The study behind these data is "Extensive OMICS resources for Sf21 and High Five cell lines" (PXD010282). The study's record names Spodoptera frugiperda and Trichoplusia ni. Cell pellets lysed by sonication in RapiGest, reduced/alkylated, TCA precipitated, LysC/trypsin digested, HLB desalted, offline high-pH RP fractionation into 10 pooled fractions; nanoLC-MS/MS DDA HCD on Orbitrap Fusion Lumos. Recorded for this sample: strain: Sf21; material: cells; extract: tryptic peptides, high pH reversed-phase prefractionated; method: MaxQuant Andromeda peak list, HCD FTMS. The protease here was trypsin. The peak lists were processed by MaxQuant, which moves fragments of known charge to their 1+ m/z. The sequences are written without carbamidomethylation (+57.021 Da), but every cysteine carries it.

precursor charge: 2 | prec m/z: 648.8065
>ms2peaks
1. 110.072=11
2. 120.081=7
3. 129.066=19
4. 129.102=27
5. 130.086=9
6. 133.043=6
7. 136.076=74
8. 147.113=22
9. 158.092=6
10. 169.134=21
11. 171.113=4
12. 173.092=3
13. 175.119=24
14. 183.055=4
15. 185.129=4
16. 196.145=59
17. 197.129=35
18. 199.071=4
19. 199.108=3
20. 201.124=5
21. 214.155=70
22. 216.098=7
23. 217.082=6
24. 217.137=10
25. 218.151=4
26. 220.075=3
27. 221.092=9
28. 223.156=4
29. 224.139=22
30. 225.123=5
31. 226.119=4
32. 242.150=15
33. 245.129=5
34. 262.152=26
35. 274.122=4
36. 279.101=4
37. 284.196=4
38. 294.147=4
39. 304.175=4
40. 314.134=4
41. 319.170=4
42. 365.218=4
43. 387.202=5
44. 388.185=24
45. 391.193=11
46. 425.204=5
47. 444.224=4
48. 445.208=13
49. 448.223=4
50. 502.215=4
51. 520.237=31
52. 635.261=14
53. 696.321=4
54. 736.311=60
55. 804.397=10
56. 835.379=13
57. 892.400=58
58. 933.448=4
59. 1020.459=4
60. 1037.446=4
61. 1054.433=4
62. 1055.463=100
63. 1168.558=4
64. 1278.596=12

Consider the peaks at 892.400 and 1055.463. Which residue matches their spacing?
Measured gap 163.063 versus residue mass 163.063: a match to tyrosine (Y).

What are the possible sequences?
- QIYGVTDEESR (very high)

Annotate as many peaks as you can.
- y1, 175.12
- y2, 262.15
- y3, 391.19
- y4, 520.24
- y5, 635.26
- y6, 736.31
- y7, 835.38
- y8, 892.40
- y9, 1055.46
- y10, 1168.56
- b2, 242.15
- y1-NH3, 158.09
- y9-H2O, 1037.45
- b2-H2O, 224.14
- b2-NH3, 225.12
- b3-H2O, 387.20
- b3-NH3, 388.19
- b4-H2O, 444.22
- b4-NH3, 445.21
- a2, 214.16
- int. TD-H2O, 199.07
- int. VT, 201.12
- int. TD, 217.08
- int. YG, 221.09
- Y immonium, 136.08